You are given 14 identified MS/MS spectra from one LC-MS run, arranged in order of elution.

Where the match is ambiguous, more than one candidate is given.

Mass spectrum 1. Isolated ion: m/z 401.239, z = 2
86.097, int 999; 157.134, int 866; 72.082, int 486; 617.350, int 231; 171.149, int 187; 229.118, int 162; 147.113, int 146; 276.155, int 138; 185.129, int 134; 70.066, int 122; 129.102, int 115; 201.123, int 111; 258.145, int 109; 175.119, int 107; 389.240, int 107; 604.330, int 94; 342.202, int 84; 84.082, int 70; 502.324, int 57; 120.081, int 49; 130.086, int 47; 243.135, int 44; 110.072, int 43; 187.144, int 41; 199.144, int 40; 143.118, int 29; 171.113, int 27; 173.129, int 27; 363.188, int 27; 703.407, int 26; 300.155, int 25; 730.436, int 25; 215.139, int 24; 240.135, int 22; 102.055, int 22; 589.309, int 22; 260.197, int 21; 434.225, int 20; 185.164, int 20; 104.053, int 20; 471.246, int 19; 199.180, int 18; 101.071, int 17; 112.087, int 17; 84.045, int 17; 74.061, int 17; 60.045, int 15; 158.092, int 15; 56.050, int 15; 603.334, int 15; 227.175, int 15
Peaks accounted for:
| m/z | ion |
|---|---|
| 147.113 | y1 +K |
| 276.155 | y2 +E |
| 389.240 | y3 +L |
| 502.324 | y4 +I |
| 617.350 | y5 +D |
| 730.436 | y6 +I |
| 185.129 | b2 +AI |
| 300.155 | b3 +D |
| 129.102 | y1-H2O |
| 130.086 | y1-NH3 |
| 258.145 | y2-H2O |
| 157.134 | a2 |
| 199.180 | internal-IL-CO |
| 201.123 | internal-ID-CO |
| 215.139 | internal-LE-CO |
| 227.175 | internal-IL |
| 229.118 | internal-ID |
| 243.135 | internal-LE |
| 342.202 | internal-IDI |
| 471.246 | internal-DILE |
| 84.045 | E-H2O immonium |
| 84.082 | K-NH3 immonium |
| 86.097 | L/I immonium |
| 102.055 | E immonium |
Putative IDs:
1. AIDILEK (confident, 99%)
Bond coverage: 6 of 6
Precursor neutral mass: 800.463 Da

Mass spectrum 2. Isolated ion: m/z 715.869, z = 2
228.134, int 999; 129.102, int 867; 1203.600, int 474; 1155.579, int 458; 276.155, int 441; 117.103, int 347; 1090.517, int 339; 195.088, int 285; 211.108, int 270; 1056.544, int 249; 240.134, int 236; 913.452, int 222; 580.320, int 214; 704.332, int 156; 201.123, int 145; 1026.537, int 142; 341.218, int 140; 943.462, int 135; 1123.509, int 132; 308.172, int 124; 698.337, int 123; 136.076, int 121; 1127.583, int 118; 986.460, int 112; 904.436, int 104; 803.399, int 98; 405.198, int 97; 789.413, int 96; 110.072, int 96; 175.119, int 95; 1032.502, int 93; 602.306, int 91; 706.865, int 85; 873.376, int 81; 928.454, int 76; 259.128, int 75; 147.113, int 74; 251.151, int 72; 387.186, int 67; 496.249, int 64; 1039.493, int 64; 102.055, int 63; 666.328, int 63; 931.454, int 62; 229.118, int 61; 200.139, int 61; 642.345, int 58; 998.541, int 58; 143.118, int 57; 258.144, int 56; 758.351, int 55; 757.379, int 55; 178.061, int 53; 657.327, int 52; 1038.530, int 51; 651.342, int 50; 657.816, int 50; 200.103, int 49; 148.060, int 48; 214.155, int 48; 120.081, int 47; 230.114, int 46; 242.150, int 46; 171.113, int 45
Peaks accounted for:
| m/z | ion |
|---|---|
| 148.060 | y1 +E |
| 276.155 | y2 +K |
| 405.198 | y3 +E |
| 789.413 | y6 +RDI |
| 904.436 | y7 +D |
| 1090.517 | y8 +W |
| 1203.600 | y9 +L |
| 602.306 | y9^2+ |
| 666.328 | y10^2+ +Q |
| 228.134 | b2 +VQ |
| 341.218 | b3 +L |
| 913.452 | b7 |
| 1026.537 | b8 +I |
| 1155.579 | b9 +E |
| 642.345 | b10^2+ +K |
| 258.144 | y2-H2O |
| 259.128 | y2-NH3 |
| 387.186 | y3-H2O |
| 657.327 | y10-H2O^2+ |
| 657.816 | y10-NH3^2+ |
| 211.108 | b2-NH3 |
| 200.139 | a2 |
| 998.541 | a8 |
| 1127.583 | a9 |
| 706.865 | precursor-H2O^2+ |
| 201.123 | internal-DI-CO |
| 214.155 | internal-QL-CO |
| 229.118 | internal-DI |
| 242.150 | internal-QL |
| 102.055 | E immonium |
Putative IDs:
1. VQLWDRDIEKE (confident, 99%)
Bond coverage: 9 of 10
Precursor neutral mass: 1429.723 Da

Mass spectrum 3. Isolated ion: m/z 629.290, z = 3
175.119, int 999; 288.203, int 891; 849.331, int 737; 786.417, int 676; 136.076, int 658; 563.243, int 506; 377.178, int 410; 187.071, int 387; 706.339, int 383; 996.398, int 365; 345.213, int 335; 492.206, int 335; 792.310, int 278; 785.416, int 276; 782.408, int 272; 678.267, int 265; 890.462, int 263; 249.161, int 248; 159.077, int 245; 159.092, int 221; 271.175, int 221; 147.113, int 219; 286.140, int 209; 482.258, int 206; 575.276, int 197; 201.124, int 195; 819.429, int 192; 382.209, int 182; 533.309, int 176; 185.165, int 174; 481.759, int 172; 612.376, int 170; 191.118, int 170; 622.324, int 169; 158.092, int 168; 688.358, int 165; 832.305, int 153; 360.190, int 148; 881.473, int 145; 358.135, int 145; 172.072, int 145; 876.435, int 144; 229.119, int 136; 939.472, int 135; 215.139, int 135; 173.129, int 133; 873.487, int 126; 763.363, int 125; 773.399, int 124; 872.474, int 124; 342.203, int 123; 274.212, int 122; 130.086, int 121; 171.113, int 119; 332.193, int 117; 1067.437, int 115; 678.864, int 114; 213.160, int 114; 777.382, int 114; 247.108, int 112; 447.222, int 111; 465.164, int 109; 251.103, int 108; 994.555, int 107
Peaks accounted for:
| m/z | ion |
|---|---|
| 175.119 | y1 +R |
| 377.178 | y3 +SD |
| 492.206 | y4 +D |
| 563.243 | y5 +A |
| 678.267 | y6 +D |
| 792.310 | y7 +N |
| 849.331 | y8 +G |
| 996.398 | y9 +F |
| 1067.437 | y10 +A |
| 706.339 | b6 |
| 819.429 | b7 +I |
| 890.462 | b8 +A |
| 158.092 | y1-NH3 |
| 832.305 | y8-NH3 |
| 358.135 | internal-GNDA |
| 447.222 | internal-DIAF |
| 465.164 | internal-DAYD |
| 136.076 | Y immonium |
Putative IDs:
1. LKDAYDIAFGNDADSDR (confident, 99%)
Bond coverage: 10 of 16
Precursor neutral mass: 1884.848 Da

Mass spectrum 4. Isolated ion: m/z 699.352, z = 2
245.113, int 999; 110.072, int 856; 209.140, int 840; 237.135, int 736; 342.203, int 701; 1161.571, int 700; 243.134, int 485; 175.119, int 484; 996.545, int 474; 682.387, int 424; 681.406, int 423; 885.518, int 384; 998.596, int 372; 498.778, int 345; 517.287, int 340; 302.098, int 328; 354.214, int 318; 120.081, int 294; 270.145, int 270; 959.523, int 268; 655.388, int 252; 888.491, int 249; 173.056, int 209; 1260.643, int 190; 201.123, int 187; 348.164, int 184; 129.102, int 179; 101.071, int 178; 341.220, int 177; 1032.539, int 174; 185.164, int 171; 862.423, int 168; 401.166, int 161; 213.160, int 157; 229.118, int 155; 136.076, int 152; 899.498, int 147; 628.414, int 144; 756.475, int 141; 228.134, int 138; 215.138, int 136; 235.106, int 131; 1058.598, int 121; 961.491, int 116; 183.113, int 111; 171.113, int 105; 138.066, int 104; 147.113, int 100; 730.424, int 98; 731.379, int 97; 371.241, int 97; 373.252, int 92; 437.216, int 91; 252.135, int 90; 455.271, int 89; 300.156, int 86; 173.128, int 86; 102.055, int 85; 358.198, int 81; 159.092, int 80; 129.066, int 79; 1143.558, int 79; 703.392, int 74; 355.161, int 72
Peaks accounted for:
| m/z | ion |
|---|---|
| 175.119 | y1 +R |
| 517.287 | y4 +GVW |
| 731.379 | y6 +VD |
| 862.423 | y7 +M |
| 961.491 | y8 +V |
| 1032.539 | y9 +A |
| 1161.571 | y10 +E |
| 1260.643 | y11 +V |
| 237.135 | b2 +HV |
| 437.216 | b4 +EA |
| 1143.558 | y10-H2O |
| 348.164 | b3-H2O |
| 209.140 | a2 |
| 300.156 | internal-VEA |
| 102.055 | E immonium |
| 110.072 | H immonium |
| 159.092 | W immonium |
Putative IDs:
1. HVEAVMVDGVWR (confident, 99%)
Bond coverage: 8 of 11
Precursor neutral mass: 1396.689 Da
Another precursor seems to contribute: LVQVAGTGSLGQIR/2 at m/z 699.91, with b2 213.160, b3 341.220, y7 730.424, y9 888.491, y10 959.523, y11 1058.598

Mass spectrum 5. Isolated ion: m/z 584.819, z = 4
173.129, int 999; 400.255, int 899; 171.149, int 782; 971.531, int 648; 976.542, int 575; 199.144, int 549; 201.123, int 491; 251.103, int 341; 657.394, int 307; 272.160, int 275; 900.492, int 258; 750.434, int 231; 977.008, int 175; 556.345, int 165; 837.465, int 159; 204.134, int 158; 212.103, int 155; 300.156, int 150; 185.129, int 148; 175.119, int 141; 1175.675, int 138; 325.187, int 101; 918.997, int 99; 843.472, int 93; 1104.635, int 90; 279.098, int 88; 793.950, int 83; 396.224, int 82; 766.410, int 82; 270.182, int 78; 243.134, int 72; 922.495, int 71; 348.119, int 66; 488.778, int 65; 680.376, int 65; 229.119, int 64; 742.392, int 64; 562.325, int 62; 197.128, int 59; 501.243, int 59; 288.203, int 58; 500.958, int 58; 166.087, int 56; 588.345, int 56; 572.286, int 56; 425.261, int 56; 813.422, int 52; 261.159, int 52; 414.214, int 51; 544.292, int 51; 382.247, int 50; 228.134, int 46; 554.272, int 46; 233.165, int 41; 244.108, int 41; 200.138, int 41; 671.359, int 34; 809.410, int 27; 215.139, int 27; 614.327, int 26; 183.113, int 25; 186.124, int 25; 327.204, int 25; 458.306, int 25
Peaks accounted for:
| m/z | ion |
|---|---|
| 175.119 | y1 +R |
| 288.203 | y2 +I |
| 425.261 | y3 +H |
| 562.325 | y4 +H |
| 766.410 | y6 +GF |
| 976.542 | y8 +PI |
| 488.778 | y8^2+ |
| 1104.635 | y9 +K |
| 1175.675 | y10 +A |
| 588.345 | y10^2+ |
| 750.434 | y13^2+ +PNI |
| 793.950 | y14^2+ +S |
| 837.465 | y15^2+ +S |
| 918.997 | y16^2+ +Y |
| 201.123 | b2 +TV |
| 272.160 | b3 +A |
| 183.113 | b2-H2O |
| 173.129 | a2 |
| 300.156 | internal-AID |
| 325.187 | internal-PNI |
| 396.224 | internal-PNIA |
Putative IDs:
1. TVAIDYSSPNIAKPIGFHHIR (confident, 99%)
Bond coverage: 14 of 20
Precursor neutral mass: 2335.247 Da
Another precursor seems to contribute: VVAGWTGVPVGK/2 at m/z 585.34, with b2 199.144, y2 204.134, b3 270.182, b4 327.204, y4 400.255, y6 556.345, b6 614.327, y7 657.394, y8 843.472, y9 900.492, y10 971.531

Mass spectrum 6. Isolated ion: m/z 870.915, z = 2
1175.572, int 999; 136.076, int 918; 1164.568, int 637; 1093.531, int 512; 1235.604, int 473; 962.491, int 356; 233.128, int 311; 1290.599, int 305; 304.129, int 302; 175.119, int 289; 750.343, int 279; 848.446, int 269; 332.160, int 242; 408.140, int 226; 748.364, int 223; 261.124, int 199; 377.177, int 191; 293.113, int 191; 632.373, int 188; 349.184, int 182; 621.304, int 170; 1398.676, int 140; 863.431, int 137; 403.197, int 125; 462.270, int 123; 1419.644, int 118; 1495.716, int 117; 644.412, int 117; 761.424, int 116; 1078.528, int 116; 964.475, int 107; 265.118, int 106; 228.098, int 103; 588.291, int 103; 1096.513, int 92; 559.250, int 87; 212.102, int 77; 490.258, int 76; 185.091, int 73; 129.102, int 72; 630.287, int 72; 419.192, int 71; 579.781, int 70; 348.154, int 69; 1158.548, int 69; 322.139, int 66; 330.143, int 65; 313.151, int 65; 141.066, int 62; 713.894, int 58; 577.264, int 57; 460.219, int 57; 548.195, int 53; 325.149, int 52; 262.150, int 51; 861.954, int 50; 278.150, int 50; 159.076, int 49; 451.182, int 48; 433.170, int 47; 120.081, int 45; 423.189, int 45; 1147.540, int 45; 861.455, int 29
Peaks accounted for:
| m/z | ion |
|---|---|
| 175.119 | y1 +R |
| 262.150 | y2 +S |
| 349.184 | y3 +S |
| 462.270 | y4 +L |
| 632.373 | y6 +GL |
| 848.446 | y8 +SE |
| 962.491 | y9 +N |
| 1093.531 | y10 +M |
| 1164.568 | y11 +A |
| 1235.604 | y12 +A |
| 1398.676 | y13 +Y |
| 1495.716 | y14 +P |
| 748.364 | y14^2+ |
| 159.076 | b2 +GT |
| 577.264 | b6 |
| 332.160 | y3-NH3 |
| 1147.540 | y11-NH3 |
| 141.066 | b2-H2O |
| 228.098 | b3-H2O |
| 325.149 | b4-H2O |
| 559.250 | b6-H2O |
| 630.287 | b7-H2O |
| 185.091 | internal-SP |
| 233.128 | internal-PY-CO |
| 261.124 | internal-PY |
| 330.143 | internal-SPY-H2O |
| 348.154 | internal-SPY |
| 403.197 | internal-PYAA |
| 419.192 | internal-SPYA |
| 136.076 | Y immonium |
Putative IDs:
1. GTSPYAAMNSEGLLSSR (confident, 99%)
Bond coverage: 13 of 16
Precursor neutral mass: 1739.815 Da
Another precursor seems to contribute: GTYEDPNTIEMLSDR/2 at m/z 870.89, with b3 322.139, y3 377.177, b4 451.182, y5 621.304, y6 750.343, y7 863.431, y8 964.475, y10 1175.572, y11 1290.599, y12 1419.644

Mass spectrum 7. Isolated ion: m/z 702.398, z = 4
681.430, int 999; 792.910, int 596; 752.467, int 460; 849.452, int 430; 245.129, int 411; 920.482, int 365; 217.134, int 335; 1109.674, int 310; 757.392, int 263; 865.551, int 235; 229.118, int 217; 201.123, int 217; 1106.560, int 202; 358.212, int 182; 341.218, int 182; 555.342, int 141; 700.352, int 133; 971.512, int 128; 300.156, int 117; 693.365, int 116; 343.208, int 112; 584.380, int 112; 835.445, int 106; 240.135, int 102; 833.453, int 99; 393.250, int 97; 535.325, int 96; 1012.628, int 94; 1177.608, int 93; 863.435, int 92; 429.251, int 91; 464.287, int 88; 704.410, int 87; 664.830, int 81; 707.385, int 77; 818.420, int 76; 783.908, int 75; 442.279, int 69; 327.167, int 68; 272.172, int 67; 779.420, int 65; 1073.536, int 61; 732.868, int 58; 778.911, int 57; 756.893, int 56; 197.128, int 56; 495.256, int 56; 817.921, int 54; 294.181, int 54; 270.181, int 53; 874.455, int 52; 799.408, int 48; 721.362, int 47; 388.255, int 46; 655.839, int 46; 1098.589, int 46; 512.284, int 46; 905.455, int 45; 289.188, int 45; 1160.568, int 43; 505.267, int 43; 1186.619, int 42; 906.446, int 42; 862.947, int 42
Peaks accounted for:
| m/z | ion |
|---|---|
| 289.188 | y3 +AAK |
| 388.255 | y4 +V |
| 584.380 | y6 +PV |
| 681.430 | y7 +P |
| 341.218 | y7^2+ |
| 752.467 | y8 +A |
| 865.551 | y9 +I |
| 1012.628 | y10 +F |
| 1109.674 | y11 +P |
| 555.342 | y11^2+ |
| 512.284 | b6 |
| 693.365 | b14^2+ |
| 757.392 | b15^2+ +Q |
| 505.267 | b15^3+ |
| 792.910 | b16^2+ +A |
| 849.452 | b17^2+ +L |
| 971.512 | b19^2+ +PF |
| 201.123 | y2-NH3 |
| 495.256 | b6-NH3 |
| 783.908 | b16-H2O^2+ |
| 197.128 | internal-PV |
| 217.134 | internal-PF-CO |
| 240.135 | internal-PAA |
| 245.129 | internal-PF |
| 270.181 | internal-VVA |
| 294.181 | internal-PPV |
| 327.167 | internal-PAAS |
| 358.212 | internal-LPF |
| 393.250 | internal-PPVV |
| 429.251 | internal-ALPF |
| 464.287 | internal-PPVVA |
| 535.325 | internal-PPVVAA |
Putative IDs:
1. GKPAASPAPQHLTEQALPFIAPPVVAAK (probable, 90%)
Bond coverage: 12 of 27
Precursor neutral mass: 2805.563 Da

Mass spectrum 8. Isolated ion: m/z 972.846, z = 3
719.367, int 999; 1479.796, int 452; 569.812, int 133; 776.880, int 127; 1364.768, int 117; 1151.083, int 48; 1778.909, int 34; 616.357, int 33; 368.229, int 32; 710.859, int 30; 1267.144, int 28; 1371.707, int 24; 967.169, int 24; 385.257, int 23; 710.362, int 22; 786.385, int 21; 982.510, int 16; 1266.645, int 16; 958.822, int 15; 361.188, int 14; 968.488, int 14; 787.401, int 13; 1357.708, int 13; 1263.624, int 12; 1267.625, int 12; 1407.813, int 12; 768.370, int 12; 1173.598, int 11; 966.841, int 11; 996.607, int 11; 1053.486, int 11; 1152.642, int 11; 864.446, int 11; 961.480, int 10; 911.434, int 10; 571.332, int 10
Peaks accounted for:
| m/z | ion |
|---|---|
| 385.257 | y3 +PLR |
| 571.332 | y4 +W |
| 982.510 | y7 +FTY |
| 569.812 | y8^2+ +R |
| 719.367 | y11^2+ +PSD |
| 776.880 | y12^2+ +D |
| 911.434 | y15^2+ +GPD |
| 1151.083 | y20^2+ |
| 361.188 | b3 +VFN |
| 616.357 | b5 +VR |
| 996.607 | b9 |
| 1364.768 | b13 |
| 1479.796 | b14 +D |
| 1778.909 | b17 +PSD |
| 1173.598 | b21^2+ |
| 1266.645 | b22^2+ +W |
| 1371.707 | b24^2+ +PL |
| 368.229 | y3-NH3 |
| 710.362 | y11-H2O^2+ |
| 710.859 | y11-NH3^2+ |
| 768.370 | y12-NH3^2+ |
| 966.841 | precursor-H2O^3+ |
| 967.169 | precursor-NH3^3+ |
| 1267.144 | b22^2+ isotope |
Putative IDs:
1. VFNVRPGLIVGPDDPSDRFTYWPLR (probable, 90%)
Bond coverage: 11 of 24
Precursor neutral mass: 2915.516 Da

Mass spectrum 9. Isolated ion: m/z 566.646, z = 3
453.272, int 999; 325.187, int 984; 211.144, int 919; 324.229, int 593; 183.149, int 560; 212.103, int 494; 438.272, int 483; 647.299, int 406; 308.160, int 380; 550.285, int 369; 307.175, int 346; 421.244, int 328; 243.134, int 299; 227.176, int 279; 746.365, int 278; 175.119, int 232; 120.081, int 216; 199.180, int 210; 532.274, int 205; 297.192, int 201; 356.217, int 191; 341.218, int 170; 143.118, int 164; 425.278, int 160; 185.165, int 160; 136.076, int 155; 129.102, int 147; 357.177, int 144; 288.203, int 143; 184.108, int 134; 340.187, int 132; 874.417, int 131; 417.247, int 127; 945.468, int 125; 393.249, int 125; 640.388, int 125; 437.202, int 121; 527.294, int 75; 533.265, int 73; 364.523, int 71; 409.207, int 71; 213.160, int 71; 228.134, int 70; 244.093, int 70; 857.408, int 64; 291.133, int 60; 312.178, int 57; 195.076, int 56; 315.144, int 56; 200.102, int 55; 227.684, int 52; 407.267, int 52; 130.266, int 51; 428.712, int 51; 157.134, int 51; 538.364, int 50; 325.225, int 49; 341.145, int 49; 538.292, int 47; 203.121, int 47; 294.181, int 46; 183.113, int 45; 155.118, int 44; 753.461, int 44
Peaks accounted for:
| m/z | ion |
|---|---|
| 175.119 | y1 +R |
| 288.203 | y2 +L |
| 417.247 | y3 +E |
| 532.274 | y4 +D |
| 647.299 | y5 +D |
| 746.365 | y6 +V |
| 874.417 | y7 +Q |
| 945.468 | y8 +A |
| 213.160 | b2 +IV |
| 341.218 | b3 +Q |
| 527.294 | b4 +W |
| 640.388 | b5 +L |
| 753.461 | b6 +L |
| 315.144 | y5-H2O^2+ |
| 857.408 | y7-NH3 |
| 428.712 | y7-H2O^2+ |
| 185.165 | a2 |
Putative IDs:
1. IVQWLLAQVDDELR (confident, 99%)
Bond coverage: 12 of 13
Precursor neutral mass: 1696.916 Da

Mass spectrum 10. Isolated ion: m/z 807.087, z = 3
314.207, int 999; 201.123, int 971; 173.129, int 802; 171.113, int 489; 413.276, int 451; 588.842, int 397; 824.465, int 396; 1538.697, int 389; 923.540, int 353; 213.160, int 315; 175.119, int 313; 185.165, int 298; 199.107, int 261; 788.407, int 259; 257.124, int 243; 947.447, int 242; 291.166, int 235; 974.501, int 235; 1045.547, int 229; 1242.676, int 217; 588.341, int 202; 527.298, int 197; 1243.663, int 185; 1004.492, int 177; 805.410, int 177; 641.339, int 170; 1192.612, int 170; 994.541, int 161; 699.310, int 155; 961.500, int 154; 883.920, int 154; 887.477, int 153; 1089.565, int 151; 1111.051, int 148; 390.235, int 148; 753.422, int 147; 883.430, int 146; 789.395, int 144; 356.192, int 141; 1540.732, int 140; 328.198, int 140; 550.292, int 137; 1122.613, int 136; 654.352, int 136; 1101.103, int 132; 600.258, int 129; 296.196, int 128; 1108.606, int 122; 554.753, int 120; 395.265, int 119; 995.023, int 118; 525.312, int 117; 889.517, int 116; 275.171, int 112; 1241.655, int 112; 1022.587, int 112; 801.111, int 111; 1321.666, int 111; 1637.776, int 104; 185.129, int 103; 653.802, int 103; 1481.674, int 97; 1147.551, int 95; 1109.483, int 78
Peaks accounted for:
| m/z | ion |
|---|---|
| 291.166 | y3 +GSK |
| 390.235 | y4 +V |
| 527.298 | y5 +H |
| 641.339 | y6 +N |
| 788.407 | y7 +F |
| 887.477 | y8 +V |
| 974.501 | y9 +S |
| 1045.547 | y10 +A |
| 1192.612 | y11 +F |
| 1321.666 | y12 +E |
| 1481.674 | y13 +C(cam) |
| 1538.697 | y14 +G |
| 1637.776 | y15 +V |
| 883.430 | y17^2+ +GA |
| 947.447 | y19^2+ +GA |
| 201.123 | b2 +SI |
| 314.207 | b3 +I |
| 413.276 | b4 +V |
| 296.196 | b3-H2O |
| 395.265 | b4-H2O |
| 173.129 | a2 |
| 171.113 | internal-LG |
| 185.165 | internal-IV-CO |
| 213.160 | internal-IV |
| 257.124 | internal-GAGA |
Putative IDs:
1. SIIVLGAGAVGC(cam)EFASVFNHVGSK (confident, 99%)
Bond coverage: 18 of 23
Precursor neutral mass: 2418.239 Da

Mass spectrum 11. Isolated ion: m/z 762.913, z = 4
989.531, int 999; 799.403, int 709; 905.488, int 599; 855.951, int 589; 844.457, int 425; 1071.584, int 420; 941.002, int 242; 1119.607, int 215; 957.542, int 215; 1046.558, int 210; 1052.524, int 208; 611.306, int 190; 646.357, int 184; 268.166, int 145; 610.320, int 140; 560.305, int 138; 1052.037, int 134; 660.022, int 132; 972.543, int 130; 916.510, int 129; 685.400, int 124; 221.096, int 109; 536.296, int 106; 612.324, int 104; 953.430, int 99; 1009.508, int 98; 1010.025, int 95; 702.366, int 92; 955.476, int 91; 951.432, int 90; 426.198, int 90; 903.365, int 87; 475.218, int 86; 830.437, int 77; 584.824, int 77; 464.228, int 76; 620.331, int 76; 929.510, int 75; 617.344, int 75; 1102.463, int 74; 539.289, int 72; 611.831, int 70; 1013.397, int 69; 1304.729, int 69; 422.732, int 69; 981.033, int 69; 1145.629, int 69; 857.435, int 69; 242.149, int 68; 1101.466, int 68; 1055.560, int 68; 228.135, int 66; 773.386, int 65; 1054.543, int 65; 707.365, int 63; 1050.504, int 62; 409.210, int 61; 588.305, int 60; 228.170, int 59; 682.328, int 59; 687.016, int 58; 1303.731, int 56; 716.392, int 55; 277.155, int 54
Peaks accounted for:
| m/z | ion |
|---|---|
| 464.228 | y4 |
| 611.306 | y5 +F |
| 682.328 | y6 +A |
| 955.476 | y9 +VSS |
| 799.403 | y15^2+ |
| 855.951 | y16^2+ +L |
| 905.488 | y17^2+ +V |
| 941.002 | y18^2+ +A |
| 989.531 | y19^2+ +P |
| 660.022 | y19^3+ |
| 1046.558 | y20^2+ +N |
| 242.149 | b3 +AAV |
| 844.457 | b8 |
| 422.732 | b8^2+ |
| 957.542 | b9 +L |
| 1071.584 | b10 +N |
| 536.296 | b10^2+ |
| 584.824 | b11^2+ +P |
| 620.331 | b12^2+ +A |
| 981.033 | y19-NH3^2+ |
| 1054.543 | b10-NH3 |
| 611.831 | b12-NH3^2+ |
| 228.135 | internal-LN |
| 228.170 | internal-VK |
| 268.166 | internal-PAV |
| 475.218 | internal-PVYD |
| 588.305 | internal-PVYDL |
Putative IDs:
1. AAVKPVYDLNPAVLGQLRSTVSSAFASMR (probable, 90%)
Bond coverage: 12 of 28
Precursor neutral mass: 3047.623 Da

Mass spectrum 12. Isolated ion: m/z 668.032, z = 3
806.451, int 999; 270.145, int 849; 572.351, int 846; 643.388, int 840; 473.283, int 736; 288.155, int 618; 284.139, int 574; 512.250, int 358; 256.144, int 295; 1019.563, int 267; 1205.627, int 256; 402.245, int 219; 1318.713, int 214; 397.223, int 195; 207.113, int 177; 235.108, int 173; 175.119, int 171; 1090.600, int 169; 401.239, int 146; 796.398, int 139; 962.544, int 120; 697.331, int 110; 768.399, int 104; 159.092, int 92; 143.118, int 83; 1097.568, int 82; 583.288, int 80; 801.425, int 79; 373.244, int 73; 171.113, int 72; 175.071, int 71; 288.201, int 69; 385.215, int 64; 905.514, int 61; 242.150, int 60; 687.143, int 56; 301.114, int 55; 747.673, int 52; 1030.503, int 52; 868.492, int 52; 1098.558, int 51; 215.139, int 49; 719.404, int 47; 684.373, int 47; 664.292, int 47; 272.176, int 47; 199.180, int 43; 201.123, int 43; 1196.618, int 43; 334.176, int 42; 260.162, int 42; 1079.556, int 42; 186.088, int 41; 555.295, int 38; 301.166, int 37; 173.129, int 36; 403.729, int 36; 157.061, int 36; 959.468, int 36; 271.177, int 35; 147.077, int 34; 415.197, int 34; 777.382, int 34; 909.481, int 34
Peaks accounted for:
| m/z | ion |
|---|---|
| 175.119 | y1 +R |
| 288.201 | y2 +L |
| 402.245 | y3 +N |
| 473.283 | y4 +A |
| 572.351 | y5 +V |
| 643.388 | y6 +A |
| 806.451 | y7 +Y |
| 403.729 | y7^2+ |
| 905.514 | y8 +V |
| 962.544 | y9 +G |
| 1019.563 | y10 +G |
| 1090.600 | y11 +A |
| 1205.627 | y12 +D |
| 1318.713 | y13 +L |
| 801.425 | y15^2+ +PW |
| 175.071 | b2 +SS |
| 288.155 | b3 +I |
| 401.239 | b4 +L |
| 684.373 | b6 +PW |
| 1097.568 | b11 |
| 271.177 | y2-NH3 |
| 385.215 | y3-NH3 |
| 157.061 | b2-H2O |
| 270.145 | b3-H2O |
| 1079.556 | b11-H2O |
| 147.077 | a2 |
| 260.162 | a3 |
| 373.244 | a4 |
| 143.118 | internal-AV-CO |
| 171.113 | internal-AV |
| 173.129 | internal-SI-CO |
| 186.088 | internal-AN |
| 201.123 | internal-SI |
| 207.113 | internal-YA-CO |
| 235.108 | internal-YA |
| 242.150 | internal-AVA |
| 256.144 | internal-PW-CO |
| 284.139 | internal-PW |
| 301.114 | internal-DAGG |
| 334.176 | internal-VYA |
| 397.223 | internal-LPW |
| 415.197 | internal-WLD |
| 512.250 | internal-PWLD |
| 583.288 | internal-PWLDA |
| 159.092 | W immonium |
Putative IDs:
1. SSILPWLDAGGVYAVANLR (confident, 99%)
Bond coverage: 16 of 18
Precursor neutral mass: 2001.074 Da

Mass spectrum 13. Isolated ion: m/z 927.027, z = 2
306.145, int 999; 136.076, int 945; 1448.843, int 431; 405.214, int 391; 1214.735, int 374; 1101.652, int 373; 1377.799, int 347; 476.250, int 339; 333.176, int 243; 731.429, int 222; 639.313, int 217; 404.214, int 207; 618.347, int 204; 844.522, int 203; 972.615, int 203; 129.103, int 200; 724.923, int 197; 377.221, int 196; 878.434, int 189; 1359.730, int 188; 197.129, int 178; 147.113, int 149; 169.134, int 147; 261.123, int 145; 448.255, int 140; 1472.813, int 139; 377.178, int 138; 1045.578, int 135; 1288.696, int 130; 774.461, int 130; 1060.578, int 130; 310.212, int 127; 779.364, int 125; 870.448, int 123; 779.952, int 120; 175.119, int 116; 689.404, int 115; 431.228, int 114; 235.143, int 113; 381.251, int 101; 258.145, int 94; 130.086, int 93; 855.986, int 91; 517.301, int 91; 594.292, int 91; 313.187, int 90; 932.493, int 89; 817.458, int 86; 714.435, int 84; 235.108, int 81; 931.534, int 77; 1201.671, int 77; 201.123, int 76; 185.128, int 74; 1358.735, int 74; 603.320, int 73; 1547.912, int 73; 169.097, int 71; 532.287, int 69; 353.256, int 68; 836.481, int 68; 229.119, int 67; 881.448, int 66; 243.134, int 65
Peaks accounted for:
| m/z | ion |
|---|---|
| 147.113 | y1 +K |
| 333.176 | y3 +GE |
| 404.214 | y4 +A |
| 517.301 | y5 +L |
| 618.347 | y6 +T |
| 731.429 | y7 +L |
| 844.522 | y8 +L |
| 972.615 | y9 +K |
| 1101.652 | y10 +E |
| 1214.735 | y11 +I |
| 1377.799 | y12 +Y |
| 689.404 | y12^2+ |
| 1448.843 | y13 +A |
| 724.923 | y13^2+ |
| 1547.912 | y14 +V |
| 774.461 | y14^2+ |
| 855.986 | y15^2+ +Y |
| 306.145 | b3 +AAY |
| 405.214 | b4 +V |
| 476.250 | b5 +A |
| 639.313 | b6 +Y |
| 881.448 | b8 +IE |
| 129.103 | y1-H2O |
| 130.086 | y1-NH3 |
| 258.145 | y2-H2O |
| 377.221 | a4 |
| 448.255 | a5 |
| 185.128 | internal-LA |
| 235.108 | internal-AY |
| 243.134 | internal-IE |
| 136.076 | Y immonium |
Putative IDs:
1. AAYVAYIEKLLTLAGEK (confident, 99%)
Bond coverage: 14 of 16
Precursor neutral mass: 1852.039 Da

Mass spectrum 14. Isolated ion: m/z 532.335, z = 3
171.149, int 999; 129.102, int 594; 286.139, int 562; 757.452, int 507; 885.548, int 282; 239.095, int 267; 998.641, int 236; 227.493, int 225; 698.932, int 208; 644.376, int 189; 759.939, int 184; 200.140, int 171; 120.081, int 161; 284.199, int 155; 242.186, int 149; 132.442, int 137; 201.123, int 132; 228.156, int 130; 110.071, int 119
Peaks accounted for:
| m/z | ion |
|---|---|
| 644.376 | y5 |
| 757.452 | y6 +L |
| 885.548 | y7 +K |
| 998.641 | y8 +L |
| 698.932 | y12^2+ |
| 171.149 | a2 |
| 242.186 | internal-LK |
| 284.199 | internal-LGI |
| 286.139 | internal-DLG |
Putative IDs:
1. VVDLGILKLLENIR (probable, 90%)
Bond coverage: 5 of 13
Precursor neutral mass: 1593.983 Da

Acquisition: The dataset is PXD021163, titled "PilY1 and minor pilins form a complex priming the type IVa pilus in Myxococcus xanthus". The sample was sourced from Myxococcus xanthus DK 1622. The sample: strain: DK1622 derivative. Peptides were generated by digestion with trypsin. Spectrometer: Q Exactive.